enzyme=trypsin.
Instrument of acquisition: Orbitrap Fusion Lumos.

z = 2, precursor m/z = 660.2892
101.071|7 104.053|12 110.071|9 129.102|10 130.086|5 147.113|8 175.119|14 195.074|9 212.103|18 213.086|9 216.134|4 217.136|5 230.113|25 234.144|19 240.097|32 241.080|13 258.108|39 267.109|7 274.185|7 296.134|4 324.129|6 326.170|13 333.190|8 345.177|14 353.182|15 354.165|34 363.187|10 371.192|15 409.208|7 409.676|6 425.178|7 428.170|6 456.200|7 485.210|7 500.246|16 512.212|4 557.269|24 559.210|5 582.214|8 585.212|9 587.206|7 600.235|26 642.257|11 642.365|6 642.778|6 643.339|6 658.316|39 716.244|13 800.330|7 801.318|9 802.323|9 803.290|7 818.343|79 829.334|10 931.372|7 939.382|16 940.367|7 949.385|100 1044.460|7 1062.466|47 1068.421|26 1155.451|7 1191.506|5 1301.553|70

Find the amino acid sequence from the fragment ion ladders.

Converting the precursor at m/z 660.2892 (2+) to neutral mass gives 1318.564 Da.

Series: y; read from: C-terminus; start: water plus a proton (19.018):
y1 147.113: +128.095 = K
y2 234.144: +87.031 = S
y3 363.187: +129.043 = E
y4 500.246: +137.059 = H
y5 557.269: +57.023 = G
y6 658.316: +101.047 = T
y7 818.343: +160.027 = C(+57.02)
y8 949.385: +131.042 = M
y9 1062.466: +113.081 = L/I
y10 1191.506: +129.040 = E
MH+ minus the last y ion: 128.07 = Q

The b series is read from the N-terminus and starts from a proton (1.007):
b2 258.108: +257.101 = a gap, perhaps A + W, or C(+57.02) + P, or E + Q
b3 371.192: +113.084 = L/I

The match is QEIMC[Carbamidomethyl]TGHESK (calculated mass 1318.565 Da). Note that the steps do not separate L from I.

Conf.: 99%
Interpreted peaks: 101.071 is a1, 104.053 is immonium M, 110.071 is immonium H, 129.102 is y1-H2O, 130.086 is y1-NH3, 147.113 is y1, 216.134 is y2-H2O, 230.113 is a2, 234.144 is y2, 240.097 is b2-H2O, 241.080 is b2-NH3, 258.108 is b2, 267.109 is internal HE, 296.134 is internal TGH, 324.129 is internal GHE, 345.177 is y3-H2O, 353.182 is b3-H2O, 354.165 is b3-NH3, 363.187 is y3, 371.192 is b3, 409.676 is y7++, 425.178 is internal TGHE, 485.210 is b4-NH3, 500.246 is y4, 557.269 is y5, 658.316 is y6, 800.330 is y7-H2O, 801.318 is y7-NH3, 802.323 is b7-H2O, 818.343 is y7, 931.372 is y8-H2O, 939.382 is b8-H2O, 940.367 is b8-NH3, 949.385 is y8, 1044.460 is y9-H2O, 1062.466 is y9, 1068.421 is b9-H2O, 1155.451 is b10-H2O, 1191.506 is y10